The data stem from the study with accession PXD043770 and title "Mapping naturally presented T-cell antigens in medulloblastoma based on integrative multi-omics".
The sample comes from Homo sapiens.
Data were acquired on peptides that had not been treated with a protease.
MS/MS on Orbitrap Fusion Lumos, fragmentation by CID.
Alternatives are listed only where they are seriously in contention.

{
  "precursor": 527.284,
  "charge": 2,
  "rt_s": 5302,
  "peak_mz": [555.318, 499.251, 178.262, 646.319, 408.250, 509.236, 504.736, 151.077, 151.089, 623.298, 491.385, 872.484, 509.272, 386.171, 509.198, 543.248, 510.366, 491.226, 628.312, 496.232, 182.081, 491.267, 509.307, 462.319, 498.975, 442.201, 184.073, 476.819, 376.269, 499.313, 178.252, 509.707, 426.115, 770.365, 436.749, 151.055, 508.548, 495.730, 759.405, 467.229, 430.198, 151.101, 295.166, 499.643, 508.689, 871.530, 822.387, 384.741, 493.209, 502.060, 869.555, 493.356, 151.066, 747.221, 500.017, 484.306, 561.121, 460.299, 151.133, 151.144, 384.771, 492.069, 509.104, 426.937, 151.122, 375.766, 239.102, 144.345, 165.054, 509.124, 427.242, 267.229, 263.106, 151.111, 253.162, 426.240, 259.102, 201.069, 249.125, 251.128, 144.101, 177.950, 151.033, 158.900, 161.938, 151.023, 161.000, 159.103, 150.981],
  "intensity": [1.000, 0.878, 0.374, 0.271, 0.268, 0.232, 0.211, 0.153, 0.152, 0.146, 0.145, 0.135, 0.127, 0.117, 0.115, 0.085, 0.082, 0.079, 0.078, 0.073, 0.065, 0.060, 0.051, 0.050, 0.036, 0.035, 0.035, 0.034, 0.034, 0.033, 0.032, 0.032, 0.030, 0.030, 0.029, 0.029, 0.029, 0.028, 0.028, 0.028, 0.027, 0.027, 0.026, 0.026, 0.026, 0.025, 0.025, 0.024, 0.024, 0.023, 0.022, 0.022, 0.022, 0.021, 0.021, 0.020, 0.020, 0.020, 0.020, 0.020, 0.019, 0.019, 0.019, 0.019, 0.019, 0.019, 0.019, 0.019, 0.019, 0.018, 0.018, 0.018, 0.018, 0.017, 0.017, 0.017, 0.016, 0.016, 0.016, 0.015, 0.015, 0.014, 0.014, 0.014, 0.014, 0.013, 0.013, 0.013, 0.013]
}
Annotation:
- y1 +Y, 182.081
- y2 +L, 295.166
- y3 +L, 408.250
- y4 +F, 555.318
- b6, 499.251
- b7 +F, 646.319
- b8 +L, 759.405
- b9 +L, 872.484
- b7-H2O, 628.312
- int. TF, 249.125
Likeliest peptide: AAASPTFLLY, strong
PTMs: none
Molecular formula: C51H76N10O14
Bond coverage: 4 of 9
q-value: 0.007
Organism: Homo sapiens
Neutral mass: 1052.553 Da
Residues whose order the peaks leave open: A1-T6